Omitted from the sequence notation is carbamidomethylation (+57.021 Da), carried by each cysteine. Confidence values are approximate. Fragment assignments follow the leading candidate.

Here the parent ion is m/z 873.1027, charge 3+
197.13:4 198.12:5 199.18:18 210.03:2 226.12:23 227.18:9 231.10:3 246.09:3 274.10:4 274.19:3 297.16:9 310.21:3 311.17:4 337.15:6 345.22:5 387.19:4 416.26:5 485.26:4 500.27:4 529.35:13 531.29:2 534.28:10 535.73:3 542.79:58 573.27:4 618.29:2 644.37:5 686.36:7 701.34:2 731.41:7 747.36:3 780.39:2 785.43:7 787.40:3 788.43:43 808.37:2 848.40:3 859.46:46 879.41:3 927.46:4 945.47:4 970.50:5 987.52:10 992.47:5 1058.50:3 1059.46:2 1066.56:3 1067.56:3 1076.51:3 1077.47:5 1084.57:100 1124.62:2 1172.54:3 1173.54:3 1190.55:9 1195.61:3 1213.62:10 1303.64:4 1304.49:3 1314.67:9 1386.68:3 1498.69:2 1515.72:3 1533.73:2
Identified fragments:
- 274.19: y2
- 345.22: y3
- 416.26: y4
- 529.35: y5
- 644.37: y6
- 731.41: y7
- 788.43: y8
- 859.46: y9
- 987.52: y10
- 1084.57: y11
- 542.79: y11(2+)
- 1213.62: y12
- 1314.67: y13
- 227.18: b2
- 500.27: b5
- 686.36: b6
- 787.40: b7
- 945.47: b9
- 1076.51: b10
- 1190.55: b11
- 1303.64: b12
- 1533.73: b14
- 970.50: y10-NH3
- 485.26: y10-H2O(2+)
- 1066.56: y11-H2O
- 1067.56: y11-NH3
- 534.28: y11-NH3(2+)
- 1195.61: y12-H2O
- 927.46: b9-H2O
- 1058.50: b10-H2O
- 1172.54: b11-H2O
- 1386.68: b13-H2O
- 1515.72: b14-H2O
- 199.18: a2
- 198.12: internal PQ-CO
- 226.12: internal PQ
- 231.10: internal TE
- 246.09: internal MN
- 274.10: internal SGE
- 297.16: internal PQA
- 387.19: internal ISGE
- 1173.54: b11-H2O M+1
Peptide: LISGEWTGTMNLTEPQAGSDLAAVR (0.99)
Molecular formula: C112H181N31O39S
Mass error: +0.3 ppm
Share of listed intensity explained: 87%
Residues whose order the peaks leave open: S3-E5, G8-T9, V24-R25

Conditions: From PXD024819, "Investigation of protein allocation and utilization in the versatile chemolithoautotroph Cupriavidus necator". The sample material stems from Cupriavidus necator H16. Sample details: strain: H16 (DSM 428); genome: GCA_000009285.2; material: whole cells; setting: chemostat steady state; medium: minimal medium, ammonium limitation (fructose carbon source); dilution rate: 0.20 per hour. Proteins were digested with trypsin. The fragmentation method was HCD, and the measurements were made on Q Exactive HF.